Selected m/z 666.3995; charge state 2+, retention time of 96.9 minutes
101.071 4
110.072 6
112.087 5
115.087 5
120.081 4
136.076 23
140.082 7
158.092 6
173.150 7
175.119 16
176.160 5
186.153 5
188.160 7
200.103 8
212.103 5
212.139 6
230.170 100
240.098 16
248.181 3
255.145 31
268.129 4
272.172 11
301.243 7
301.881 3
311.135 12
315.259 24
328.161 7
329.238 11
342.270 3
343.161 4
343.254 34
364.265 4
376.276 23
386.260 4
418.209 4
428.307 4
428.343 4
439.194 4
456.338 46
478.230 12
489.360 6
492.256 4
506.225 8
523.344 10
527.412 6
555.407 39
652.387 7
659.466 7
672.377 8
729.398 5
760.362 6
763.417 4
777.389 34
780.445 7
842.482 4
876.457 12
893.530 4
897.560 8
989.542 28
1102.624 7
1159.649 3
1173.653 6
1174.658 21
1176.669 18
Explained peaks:
175.119,y1
272.172,y2
492.256,y4
777.389,y7
876.457,y8
989.542,y9
343.254,b1
456.338,b2
555.407,b3
897.560,b7
158.092,y1-NH3
255.145,y2-NH3
418.209,y3-NH3
760.362,y7-NH3
315.259,a1
428.343,a2
527.412,a3
343.161,int(PSTG)
506.225,int(PSTGY)
112.087,Imm-R-NH3
136.076,Imm-Y
230.170,whole tag
Best hit: [TMT6plex]-ILVPSTGYPR
Confidence: firm
Close rivals: none found
Mods: a TMT 6/10/11-plex tag on the N-terminus; Elemental formula: C59[13C]4H103N14[15N]O16; Error: +2.5 ppm; Share of listed intensity explained: 60%; Cleavages seen: 7 of 9; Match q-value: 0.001; Stretches of unproven order: P4-T6

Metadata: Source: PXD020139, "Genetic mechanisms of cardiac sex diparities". The sample under study is from Mus musculus. Proteolysis: trypsin. Run on Q Exactive HF, fragmented with HCD.